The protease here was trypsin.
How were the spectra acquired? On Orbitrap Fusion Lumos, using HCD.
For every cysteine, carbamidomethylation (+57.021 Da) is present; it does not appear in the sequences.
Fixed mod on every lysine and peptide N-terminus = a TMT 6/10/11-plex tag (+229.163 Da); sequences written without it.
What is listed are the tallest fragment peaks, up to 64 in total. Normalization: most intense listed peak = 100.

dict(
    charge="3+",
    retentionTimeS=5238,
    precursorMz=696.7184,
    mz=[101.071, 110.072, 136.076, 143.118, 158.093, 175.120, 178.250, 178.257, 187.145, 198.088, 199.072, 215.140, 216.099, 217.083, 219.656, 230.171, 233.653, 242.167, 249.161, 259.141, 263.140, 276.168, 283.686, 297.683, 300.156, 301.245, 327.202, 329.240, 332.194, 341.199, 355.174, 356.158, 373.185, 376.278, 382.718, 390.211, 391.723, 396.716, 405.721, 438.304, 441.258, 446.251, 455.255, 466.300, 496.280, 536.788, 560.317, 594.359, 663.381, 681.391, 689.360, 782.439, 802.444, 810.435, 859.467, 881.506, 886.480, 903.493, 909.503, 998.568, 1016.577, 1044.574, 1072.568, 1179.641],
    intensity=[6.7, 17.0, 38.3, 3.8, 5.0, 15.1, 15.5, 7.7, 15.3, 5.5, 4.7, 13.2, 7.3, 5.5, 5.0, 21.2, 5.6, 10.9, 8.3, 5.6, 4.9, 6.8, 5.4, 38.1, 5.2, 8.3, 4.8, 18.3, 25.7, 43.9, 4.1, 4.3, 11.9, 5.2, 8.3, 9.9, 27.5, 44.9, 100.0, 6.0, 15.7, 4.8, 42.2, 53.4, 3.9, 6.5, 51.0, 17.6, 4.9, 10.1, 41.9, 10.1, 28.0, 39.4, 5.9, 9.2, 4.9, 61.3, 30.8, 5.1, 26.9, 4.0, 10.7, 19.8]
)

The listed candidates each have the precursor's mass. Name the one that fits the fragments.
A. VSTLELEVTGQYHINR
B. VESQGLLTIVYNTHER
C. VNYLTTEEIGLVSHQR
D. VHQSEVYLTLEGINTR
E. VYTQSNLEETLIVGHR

Option: D; peptide: VHQSEVYLTLEGINTR.

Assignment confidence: 0.99
Matched peaks: y1 = 175.120, y2 = 276.168, y3 = 390.211, y5 = 560.317, y6 = 689.360, y7 = 802.444, y8 = 903.493, y9 = 1016.577, y10 = 1179.641, b1 = 329.240, b2 = 466.300, b2²⁺ = 233.653, b3 = 594.359, b3²⁺ = 297.683, b4 = 681.391, b4²⁺ = 341.199, b5 = 810.435, b5²⁺ = 405.721, b6 = 909.503, b6²⁺ = 455.255, b7 = 1072.568, b7²⁺ = 536.788, y1-NH3 = 158.093, y2-NH3 = 259.141, y3-NH3 = 373.185, y9-H2O = 998.568, b4-H2O = 663.381, b4-H2O²⁺ = 332.194, b5-H2O²⁺ = 396.716, b6-H2O²⁺ = 446.251, a1 = 301.245, a2 = 438.304, a5 = 782.439, a6 = 881.506, precursor²⁺ = 1044.574, int(LT-CO) = 187.145, int(QS-H2O) = 198.088, int(SE-H2O) = 199.072, int(LT) = 215.140, int(QS) = 216.099, int(SE) = 217.083, int(VY) = 263.140, int(LEG) = 300.156, imm Q = 101.071, imm H = 110.072, imm Y = 136.076, tag ion = 230.171